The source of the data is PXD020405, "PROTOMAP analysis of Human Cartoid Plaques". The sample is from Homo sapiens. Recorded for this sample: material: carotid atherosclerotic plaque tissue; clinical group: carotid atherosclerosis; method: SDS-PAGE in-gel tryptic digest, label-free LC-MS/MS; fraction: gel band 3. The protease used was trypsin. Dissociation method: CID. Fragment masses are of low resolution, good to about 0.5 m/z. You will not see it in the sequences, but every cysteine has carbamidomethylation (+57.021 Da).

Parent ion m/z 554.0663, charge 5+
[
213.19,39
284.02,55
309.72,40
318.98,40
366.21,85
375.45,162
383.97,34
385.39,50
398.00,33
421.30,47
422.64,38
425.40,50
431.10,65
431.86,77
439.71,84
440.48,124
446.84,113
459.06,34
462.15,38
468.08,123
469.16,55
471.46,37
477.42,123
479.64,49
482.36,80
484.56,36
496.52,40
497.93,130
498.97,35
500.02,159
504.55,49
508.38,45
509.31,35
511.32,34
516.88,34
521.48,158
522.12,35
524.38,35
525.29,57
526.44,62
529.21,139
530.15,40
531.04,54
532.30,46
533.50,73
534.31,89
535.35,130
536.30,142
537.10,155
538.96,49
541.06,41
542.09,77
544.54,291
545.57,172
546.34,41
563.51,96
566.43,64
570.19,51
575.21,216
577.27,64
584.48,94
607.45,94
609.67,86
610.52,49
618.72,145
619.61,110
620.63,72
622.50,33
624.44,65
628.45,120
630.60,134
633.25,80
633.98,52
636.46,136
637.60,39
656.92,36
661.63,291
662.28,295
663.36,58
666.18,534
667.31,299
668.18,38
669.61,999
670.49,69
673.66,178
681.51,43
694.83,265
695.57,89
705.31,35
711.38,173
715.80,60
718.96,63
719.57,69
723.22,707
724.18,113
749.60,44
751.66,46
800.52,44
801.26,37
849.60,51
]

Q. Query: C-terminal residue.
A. It is arginine (R).

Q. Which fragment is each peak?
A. 375.45: b8^2, 421.30: b4, 439.71: b9^2, 497.93: y8^2, 584.48: b11^2, 636.46: y5 or b7, 666.18: b12^2, 669.61: y11^2

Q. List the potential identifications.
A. VHSPSGALEECYVTEIDQDKYAVR
Match confidence: 99%